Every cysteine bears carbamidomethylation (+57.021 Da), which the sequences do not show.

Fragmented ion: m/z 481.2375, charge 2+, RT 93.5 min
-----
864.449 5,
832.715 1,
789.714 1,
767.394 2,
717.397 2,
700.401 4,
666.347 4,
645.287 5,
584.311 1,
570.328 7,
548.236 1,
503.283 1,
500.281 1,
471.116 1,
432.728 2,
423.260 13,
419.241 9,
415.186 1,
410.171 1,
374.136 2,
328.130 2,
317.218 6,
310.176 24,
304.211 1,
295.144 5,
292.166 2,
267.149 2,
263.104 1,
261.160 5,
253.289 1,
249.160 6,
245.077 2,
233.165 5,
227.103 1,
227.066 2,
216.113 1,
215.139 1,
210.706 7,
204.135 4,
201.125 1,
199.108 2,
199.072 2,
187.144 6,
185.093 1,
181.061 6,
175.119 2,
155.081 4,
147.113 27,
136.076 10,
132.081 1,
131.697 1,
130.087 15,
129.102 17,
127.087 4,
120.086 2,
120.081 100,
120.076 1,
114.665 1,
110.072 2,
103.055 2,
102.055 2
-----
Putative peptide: EDFFLYK (confidence 99%)
Modified residues: none
Theoretical neutral mass: 960.4593 Da
Protein match: Tubulointerstitial nephritis antigen-like (TINAGL1, Q9GZM7)
Species: Homo sapiens
Neutral mass: 960.460 Da
Specificity: one end was not made by the enzyme
Matched peaks:
- a1, 102.055
- imm(F), 120.081
- y1-H2O, 129.102
- y1-NH3, 130.087
- imm(Y), 136.076
- y1, 147.113
- b2-H2O, 227.066
- internal FL-CO, 233.165
- b2, 245.077
- internal FL, 261.160
- internal DF, 263.104
- internal FF-CO, 267.149
- y2-H2O, 292.166
- internal FF, 295.144
- y2, 310.176
- b3-H2O, 374.136
- internal DFF, 410.171
- y3, 423.260
- y4, 570.328
- y5, 717.397

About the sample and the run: The sample was obtained from Homo sapiens. Label-free quantitative proteomics of microvessels isolated from human brain samples to measure drug-metabolizing enzymes, transporters and other proteins for use in physiologically based pharmacokinetic models. The samples are individual donor brains. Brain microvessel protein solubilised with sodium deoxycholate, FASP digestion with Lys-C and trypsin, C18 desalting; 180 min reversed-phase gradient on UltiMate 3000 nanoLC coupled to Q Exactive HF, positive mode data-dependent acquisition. Recorded for this sample: material: brain microvessels; extract: tryptic peptides (FASP). Peptides were produced with trypsin as the protease. Peptides were fragmented with HCD and the spectra were recorded on Q Exactive HF.